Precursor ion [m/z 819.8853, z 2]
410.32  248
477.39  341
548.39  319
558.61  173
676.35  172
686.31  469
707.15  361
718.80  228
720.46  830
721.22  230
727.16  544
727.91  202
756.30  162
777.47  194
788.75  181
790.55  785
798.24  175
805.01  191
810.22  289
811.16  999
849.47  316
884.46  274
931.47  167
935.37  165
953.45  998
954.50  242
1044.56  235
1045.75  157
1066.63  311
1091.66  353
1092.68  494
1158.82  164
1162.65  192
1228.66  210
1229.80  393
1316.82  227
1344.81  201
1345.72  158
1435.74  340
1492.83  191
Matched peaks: {"y4": 477.39, "y5 +A": 548.39, "y6 +Q": 676.35, "y7 +N": 790.55, "y8 +Y": 953.45, "y9 +L": 1066.63, "y10 +Y": 1229.80, "y11 +D": 1344.81, "b3 +FFD": 410.32, "b5 +YL": 686.31, "b6 +Y": 849.47, "b8 +NQ": 1091.66, "b9 +A": 1162.65, "b11 +C[Carbamidomethyl]L": 1435.74, "b12 +G": 1492.83, "prec-H2O 2+": 811.16, "y8 13C": 954.50, "y11 13C": 1345.72}
Top candidate: FFDYLYNQAC[Carbamidomethyl]LGK
Confidence in the match: near certain
Elemental formula: C77H107N17O21S | Calculated mass: 1637.7548 Da | Precursor error: +0.8 ppm | Explained intensity: 55% | Bonds covered: 10 of 12 | Observed mass: 1637.756 Da

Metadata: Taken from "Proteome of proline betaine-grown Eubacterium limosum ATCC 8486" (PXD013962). Organism: Eubacterium limosum. Conditions of this sample: strain: ATCC 8486; material: cells; medium: defined medium with 50 mM proline betaine; treatment: growth substrate proline betaine. Digested with trypsin. Acquisition instrument: Orbitrap Fusion. MS2 resolution: low (0.5 m/z tolerance).